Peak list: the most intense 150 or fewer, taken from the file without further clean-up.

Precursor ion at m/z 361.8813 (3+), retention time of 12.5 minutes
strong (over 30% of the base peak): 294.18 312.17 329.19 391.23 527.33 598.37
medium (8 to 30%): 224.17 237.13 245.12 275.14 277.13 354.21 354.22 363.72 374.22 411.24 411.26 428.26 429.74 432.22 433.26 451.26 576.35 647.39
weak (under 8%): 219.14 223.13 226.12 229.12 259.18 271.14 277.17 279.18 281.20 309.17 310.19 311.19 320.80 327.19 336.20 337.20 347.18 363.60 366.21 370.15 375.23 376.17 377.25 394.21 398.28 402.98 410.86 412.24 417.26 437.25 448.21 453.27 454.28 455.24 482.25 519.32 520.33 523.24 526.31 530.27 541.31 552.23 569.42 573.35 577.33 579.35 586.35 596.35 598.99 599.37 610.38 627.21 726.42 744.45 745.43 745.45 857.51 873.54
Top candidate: PGGKPAGKPFK (0.99)
Monoisotopic mass: 1082.6237 Da
Intensity explained: 21%
Cleavages seen: 6 of 10
Protein's organism: Caulobacter vibrioides
Neutral mass: 1082.622 Da
Peaks accounted for: 294.18 is y2; 391.23 is y3; 428.26 is y8-NH3++; 437.25 is b5; 451.26 is internal-PAGKP; 519.32 is y4; 576.35 is y5; 647.39 is y6; 744.45 is y7

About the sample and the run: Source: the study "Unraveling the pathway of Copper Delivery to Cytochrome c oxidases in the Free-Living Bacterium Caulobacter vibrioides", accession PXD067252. Species sampled: Caulobacter vibrioides NA1000. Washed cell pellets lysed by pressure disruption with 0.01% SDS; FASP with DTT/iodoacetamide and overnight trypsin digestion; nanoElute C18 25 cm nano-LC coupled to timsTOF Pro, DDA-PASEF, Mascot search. Sample conditions: strain: NA1000; material: whole cells. The proteins underwent trypsin digestion. What were the spectra measured on? timsTOF Pro.